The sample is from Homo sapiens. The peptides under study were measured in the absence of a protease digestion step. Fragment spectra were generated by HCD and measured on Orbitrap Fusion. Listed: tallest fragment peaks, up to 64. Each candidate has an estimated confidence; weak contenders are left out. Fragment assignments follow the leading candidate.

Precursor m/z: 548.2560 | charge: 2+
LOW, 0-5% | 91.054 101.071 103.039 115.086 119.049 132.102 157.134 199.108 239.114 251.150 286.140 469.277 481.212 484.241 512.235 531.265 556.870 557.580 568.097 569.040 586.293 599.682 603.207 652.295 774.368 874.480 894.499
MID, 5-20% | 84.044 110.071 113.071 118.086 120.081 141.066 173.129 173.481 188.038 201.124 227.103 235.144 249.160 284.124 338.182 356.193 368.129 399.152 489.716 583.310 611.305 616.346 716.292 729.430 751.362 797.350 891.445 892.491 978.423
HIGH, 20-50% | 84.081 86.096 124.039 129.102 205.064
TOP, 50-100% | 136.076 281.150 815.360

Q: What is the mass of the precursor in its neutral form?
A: The m/z less the proton mass (1.00728), all multiplied by 2, is 1094.497 Da.

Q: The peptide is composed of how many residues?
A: Peptide length = 10 residues.

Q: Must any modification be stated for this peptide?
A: Yes, record oxidation on M2.

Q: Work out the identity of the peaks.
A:
  118.086 y1 +V
  281.150 y2 +Y
  891.445 y8
  205.064 b2 +GM[Oxidation]
  603.207 b6
  716.292 b7 +L
  815.360 b8 +V
  978.423 b9 +Y
  141.066 b2-CH4SO
  652.295 b7-CH4SO
  751.362 b8-CH4SO
  797.350 b8-H2O
  199.108 int(PE-CO)
  227.103 int(PE)
  284.124 int(PEG)
  286.140 int(GDL)
  399.152 int(PEGD)
  512.235 int(PEGDL)
  611.305 int(PEGDLV)
  84.044 imm. E-H2O
  86.096 imm. L/I
  136.076 imm. Y

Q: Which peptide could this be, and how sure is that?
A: GM[Oxidation]PEGDLVYV
Reliability: near certain
Could also be: n/a

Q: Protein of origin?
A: N-acetylated-alpha-linked acidic dipeptidase 2 (NAALAD2, Q9Y3Q0), residues 158 to 167; the same sequence is also encoded elsewhere (other genes: 1).

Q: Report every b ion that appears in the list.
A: b2, b6, b7, b8 and b9.